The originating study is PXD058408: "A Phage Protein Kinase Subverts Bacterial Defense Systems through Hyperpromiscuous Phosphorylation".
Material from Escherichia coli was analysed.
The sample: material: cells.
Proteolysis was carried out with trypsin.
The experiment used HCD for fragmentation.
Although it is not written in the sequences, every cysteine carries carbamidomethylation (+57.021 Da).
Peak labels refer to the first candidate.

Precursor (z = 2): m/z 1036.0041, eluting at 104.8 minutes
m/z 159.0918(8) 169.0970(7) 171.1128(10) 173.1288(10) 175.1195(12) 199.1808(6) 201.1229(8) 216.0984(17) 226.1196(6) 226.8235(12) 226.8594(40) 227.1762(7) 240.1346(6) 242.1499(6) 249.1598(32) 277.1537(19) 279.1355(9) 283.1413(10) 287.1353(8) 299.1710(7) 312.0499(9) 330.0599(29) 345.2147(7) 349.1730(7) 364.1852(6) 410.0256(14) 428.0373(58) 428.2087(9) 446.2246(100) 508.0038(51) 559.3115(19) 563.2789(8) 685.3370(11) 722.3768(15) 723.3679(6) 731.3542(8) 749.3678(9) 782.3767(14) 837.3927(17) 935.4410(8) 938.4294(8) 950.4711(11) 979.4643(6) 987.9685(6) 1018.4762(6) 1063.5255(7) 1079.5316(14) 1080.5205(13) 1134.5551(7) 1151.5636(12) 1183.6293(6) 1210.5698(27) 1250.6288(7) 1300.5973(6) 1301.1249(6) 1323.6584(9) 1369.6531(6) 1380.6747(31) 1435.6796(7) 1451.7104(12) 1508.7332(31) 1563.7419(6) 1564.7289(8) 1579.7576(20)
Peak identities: y3 (349.1730); y4 (446.2246); y5 (559.3115); y6 (722.3768); y7 (837.3927); y8 (950.4711); y9 (1079.5316); y10 (1210.5698); y11 (1323.6584); y12 (1380.6747); y13 (1451.7104); y14 (1508.7332); y15 (1579.7576); b2 (277.1537); b3 (364.1852); b5 (563.2789); y4-H2O (428.2087); a2 (249.1598); GL internal (171.1128); LS-CO internal (173.1288); LS internal (201.1229); SQ internal (216.0984); AGL internal (242.1499); SQA internal (287.1353); GAGL internal (299.1710)
Interpretation: YLSQAGAGLMELDYLPSDK
Confidence: 0.99
Mods: none
Formula: C92H143N21O31S
Mass error: -2.1 ppm
Share of listed intensity explained: 49%
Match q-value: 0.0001
Protein: LPS-assembly protein LptD (lptD, Q8XA13)
Protein's organism: Escherichia coli
Precursor neutral mass: 2069.994 Da
Residues the ladder does not order: Y1-L2, S17-K19